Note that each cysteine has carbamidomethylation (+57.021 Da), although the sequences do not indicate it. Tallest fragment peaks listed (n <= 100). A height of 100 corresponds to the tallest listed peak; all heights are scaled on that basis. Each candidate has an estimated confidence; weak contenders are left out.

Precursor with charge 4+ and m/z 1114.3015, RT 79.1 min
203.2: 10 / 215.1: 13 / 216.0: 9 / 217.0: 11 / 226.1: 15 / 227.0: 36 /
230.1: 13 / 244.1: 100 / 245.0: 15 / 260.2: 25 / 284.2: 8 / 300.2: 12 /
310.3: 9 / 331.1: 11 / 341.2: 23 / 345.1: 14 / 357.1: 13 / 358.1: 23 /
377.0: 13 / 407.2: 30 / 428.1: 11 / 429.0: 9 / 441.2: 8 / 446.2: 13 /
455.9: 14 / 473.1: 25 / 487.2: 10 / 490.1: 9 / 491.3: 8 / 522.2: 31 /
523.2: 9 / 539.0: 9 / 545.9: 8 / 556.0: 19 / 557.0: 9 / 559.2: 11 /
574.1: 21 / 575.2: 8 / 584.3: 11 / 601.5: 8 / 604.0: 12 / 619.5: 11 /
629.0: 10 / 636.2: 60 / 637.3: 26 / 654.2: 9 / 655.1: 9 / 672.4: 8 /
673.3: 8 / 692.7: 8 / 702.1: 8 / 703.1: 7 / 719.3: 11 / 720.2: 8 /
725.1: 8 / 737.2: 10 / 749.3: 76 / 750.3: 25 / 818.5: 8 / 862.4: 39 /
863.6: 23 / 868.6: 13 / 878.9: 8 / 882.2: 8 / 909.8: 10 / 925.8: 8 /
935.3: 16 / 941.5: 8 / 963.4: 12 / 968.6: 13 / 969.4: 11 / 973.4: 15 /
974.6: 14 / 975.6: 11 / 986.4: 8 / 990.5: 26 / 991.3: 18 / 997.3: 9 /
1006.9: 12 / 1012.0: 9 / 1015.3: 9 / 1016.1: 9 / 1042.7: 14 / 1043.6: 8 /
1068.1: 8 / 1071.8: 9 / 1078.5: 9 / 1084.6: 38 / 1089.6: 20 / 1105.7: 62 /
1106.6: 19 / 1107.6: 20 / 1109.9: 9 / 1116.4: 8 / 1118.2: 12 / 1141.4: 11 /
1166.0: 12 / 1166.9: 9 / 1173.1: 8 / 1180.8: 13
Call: DQNDTYYDAATIHNISLATLHDEFATILTTDQLINDFIK 0.99
Theoretical neutral mass: 4453.1602 Da; Intensity explained: 45%; Backbone bonds with an ion: 14 of 38; Source protein: Uncharacterized isochorismatase family protein YrdC (yrdC, O07081); Species: Bacillus subtilis; Measured neutral mass: 4453.177 Da; Residues the ladder does not order: D1-Q2, Y7-D8, A9-T30, I38-K39
Ion assignments:
227.0	b2-NH3
244.1	b2
260.2	y2
358.1	b3
407.2	y3
473.1	b4
522.2	y4
523.2	y4 isotope
574.1	b5
575.2	b5 isotope
636.2	y5
637.3	y5 isotope
737.2	b6
749.3	y6
750.3	y6 isotope
862.4	y7
863.6	y7 isotope
990.5	y8
991.3	y8 isotope
997.3	b8-H2O
1015.3	b8
1105.7	y9
1106.6	y9 isotope

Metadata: The sample is from Bacillus subtilis subsp. subtilis NCIB 3610 = ATCC 6051 = DSM 10. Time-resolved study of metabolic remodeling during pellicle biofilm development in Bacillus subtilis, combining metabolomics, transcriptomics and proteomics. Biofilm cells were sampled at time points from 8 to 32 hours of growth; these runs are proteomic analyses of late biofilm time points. The sample was digested using trypsin. Ions fragmented via HCD. Fragment masses are of low resolution, good to about 0.5 m/z.